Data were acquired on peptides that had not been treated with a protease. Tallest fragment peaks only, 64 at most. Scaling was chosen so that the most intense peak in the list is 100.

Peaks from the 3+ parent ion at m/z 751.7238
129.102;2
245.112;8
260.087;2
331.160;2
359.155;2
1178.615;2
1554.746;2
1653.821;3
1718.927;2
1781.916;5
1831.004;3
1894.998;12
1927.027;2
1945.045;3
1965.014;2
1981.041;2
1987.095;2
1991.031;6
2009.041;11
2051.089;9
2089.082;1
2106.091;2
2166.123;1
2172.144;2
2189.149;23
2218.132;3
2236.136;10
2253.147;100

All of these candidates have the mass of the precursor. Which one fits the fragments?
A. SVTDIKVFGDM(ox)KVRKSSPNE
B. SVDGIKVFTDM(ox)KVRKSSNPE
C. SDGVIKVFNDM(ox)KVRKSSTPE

C = SDGVIKVFNDM(ox)KVRKSSTPE. Matched b and y ions: 5 for A, 10 for B and 12 for C.

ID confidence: 99%
Fragment assignments:
m/z 245.112: y2
m/z 1178.615: y10
m/z 1554.746: y13
m/z 1653.821: y14
m/z 1781.916: y15
m/z 1894.998: y16
m/z 2051.089: y18
m/z 2166.123: y19
m/z 260.087: b3
m/z 359.155: b4
m/z 2009.041: b18
m/z 2106.091: b19
m/z 1831.004: y16-CH4SO
m/z 1987.095: y18-CH4SO
m/z 1945.045: b18-CH4SO
m/z 1991.031: b18-H2O
m/z 2089.082: b19-NH3
m/z 331.160: a4
m/z 1981.041: a18
m/z 2253.147: precursor